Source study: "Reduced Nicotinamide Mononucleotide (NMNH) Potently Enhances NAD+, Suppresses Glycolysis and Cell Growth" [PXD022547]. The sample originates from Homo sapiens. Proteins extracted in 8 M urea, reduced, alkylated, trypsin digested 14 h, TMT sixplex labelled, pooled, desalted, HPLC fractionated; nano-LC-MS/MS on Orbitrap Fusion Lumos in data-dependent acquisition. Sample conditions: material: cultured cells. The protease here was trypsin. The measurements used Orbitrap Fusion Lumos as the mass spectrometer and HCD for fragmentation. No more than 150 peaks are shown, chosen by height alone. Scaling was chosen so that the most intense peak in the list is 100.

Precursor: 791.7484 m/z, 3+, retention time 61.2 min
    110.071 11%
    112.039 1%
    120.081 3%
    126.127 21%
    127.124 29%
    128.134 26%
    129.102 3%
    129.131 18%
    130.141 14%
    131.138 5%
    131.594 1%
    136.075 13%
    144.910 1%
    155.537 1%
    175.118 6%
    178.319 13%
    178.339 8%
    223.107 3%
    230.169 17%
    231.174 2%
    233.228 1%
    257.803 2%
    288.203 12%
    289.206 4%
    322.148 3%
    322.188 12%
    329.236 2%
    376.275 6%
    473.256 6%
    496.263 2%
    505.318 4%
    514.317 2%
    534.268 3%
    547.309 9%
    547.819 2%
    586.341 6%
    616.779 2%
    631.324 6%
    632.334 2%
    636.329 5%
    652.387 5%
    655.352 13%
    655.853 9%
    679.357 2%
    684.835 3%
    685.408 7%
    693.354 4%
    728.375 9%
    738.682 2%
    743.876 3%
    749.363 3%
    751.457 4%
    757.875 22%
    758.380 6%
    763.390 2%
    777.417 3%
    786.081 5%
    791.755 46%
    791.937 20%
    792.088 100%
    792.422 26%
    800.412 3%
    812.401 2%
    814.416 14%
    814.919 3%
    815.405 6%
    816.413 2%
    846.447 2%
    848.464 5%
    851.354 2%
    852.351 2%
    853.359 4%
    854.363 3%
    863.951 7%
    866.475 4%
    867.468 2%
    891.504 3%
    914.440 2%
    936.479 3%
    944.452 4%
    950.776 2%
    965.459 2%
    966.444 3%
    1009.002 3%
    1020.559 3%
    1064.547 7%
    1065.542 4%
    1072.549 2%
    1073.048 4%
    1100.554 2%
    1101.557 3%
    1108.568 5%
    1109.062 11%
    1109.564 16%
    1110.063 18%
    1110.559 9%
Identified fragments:
  120.081 imm. F
  126.127 reporter
  127.124 reporter
  128.134 reporter
  129.131 reporter
  130.141 reporter
  131.138 reporter
  136.075 imm. Y
  230.169 cleaved tag
  231.174 cleaved tag iso1
  376.275 y1
  473.256 b3
  505.318 y2
  547.309 y7²⁺
  586.341 b4
  652.387 y3
  655.352 y9²⁺
  655.853 y9²⁺ iso1
  685.408 b5
  751.457 y4
  763.390 y11²⁺
  786.081 precursor-NH3³⁺
  848.464 b6
  866.475 y5
  1064.547 b8
  1065.542 b8 iso1
Sequence: (+229.16)-GGELVYTDSEARDVFEK(+229.16)
Confidence: very strong
Modifications: a TMT 6/10/11-plex tag on the N-terminus and a TMT 6/10/11-plex tag on K17
Theoretical neutral mass: 2372.2266 Da
Error: -1.3 ppm
Matched intensity: 33%
Cleavages seen: 11 of 16
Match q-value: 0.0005
Protein: Plectin (PLEC, Q15149)
Position in protein: 3028-3044
Measured neutral mass: 2372.223 Da
Order taken from the database: G1-E3, T7-D8, S9-E10, A11-R12